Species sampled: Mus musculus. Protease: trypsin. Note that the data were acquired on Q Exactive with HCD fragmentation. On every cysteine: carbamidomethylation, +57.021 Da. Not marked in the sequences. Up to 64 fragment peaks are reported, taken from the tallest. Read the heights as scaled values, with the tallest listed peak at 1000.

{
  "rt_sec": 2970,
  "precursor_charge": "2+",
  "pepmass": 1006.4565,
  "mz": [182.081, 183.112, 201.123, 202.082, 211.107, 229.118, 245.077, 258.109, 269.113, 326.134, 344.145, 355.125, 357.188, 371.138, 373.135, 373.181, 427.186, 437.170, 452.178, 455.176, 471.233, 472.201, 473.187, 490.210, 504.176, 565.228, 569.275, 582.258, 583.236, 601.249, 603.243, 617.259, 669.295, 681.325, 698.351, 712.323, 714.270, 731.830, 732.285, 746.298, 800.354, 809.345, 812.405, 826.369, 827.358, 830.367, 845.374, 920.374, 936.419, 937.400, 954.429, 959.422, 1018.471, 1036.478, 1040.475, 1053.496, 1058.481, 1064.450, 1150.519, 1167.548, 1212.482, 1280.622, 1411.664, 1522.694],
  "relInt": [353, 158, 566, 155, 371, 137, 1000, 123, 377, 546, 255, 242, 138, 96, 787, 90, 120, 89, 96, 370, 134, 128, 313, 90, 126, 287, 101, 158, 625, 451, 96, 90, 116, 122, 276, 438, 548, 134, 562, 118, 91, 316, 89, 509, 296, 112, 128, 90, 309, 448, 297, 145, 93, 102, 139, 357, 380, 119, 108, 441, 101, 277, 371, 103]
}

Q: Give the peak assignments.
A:
182.08  y(1)
269.11  y(2)
712.32  y(5)
826.37  y(6)
954.43  y(7)
1053.50  y(8)
1167.55  y(9)
1280.62  y(10)
1411.66  y(11)
229.12  b(2)
344.15  b(3)
473.19  b(4)
601.25  b(5)
732.29  b(6)
845.37  b(7)
959.42  b(8)
1058.48  b(9)
452.18  y(4)-H2O
809.35  y(6)-NH3
936.42  y(7)-H2O
937.40  y(7)-NH3
1036.48  y(8)-NH3
1150.52  y(9)-NH3
1522.69  y(12)-NH3
211.11  b(2)-H2O
326.13  b(3)-H2O
455.18  b(4)-H2O
583.24  b(5)-H2O
714.27  b(6)-H2O
827.36  b(7)-H2O
1040.48  b(9)-H2O
201.12  a(2)
202.08  int NS
245.08  int DE
258.11  int EQ
355.13  int DEQ-H2O
357.19  int NK(gg)
373.14  int DEQ
471.23  int NK(gg)N
472.20  int VDEQ
504.18  int DEQM

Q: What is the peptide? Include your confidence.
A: EVDEQMLNVQNK(gg)NSSY
P(correct): 99%

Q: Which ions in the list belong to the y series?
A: y1, y2, y5, y6, y7, y8, y9, y10 and y11.

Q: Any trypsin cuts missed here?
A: No site was missed.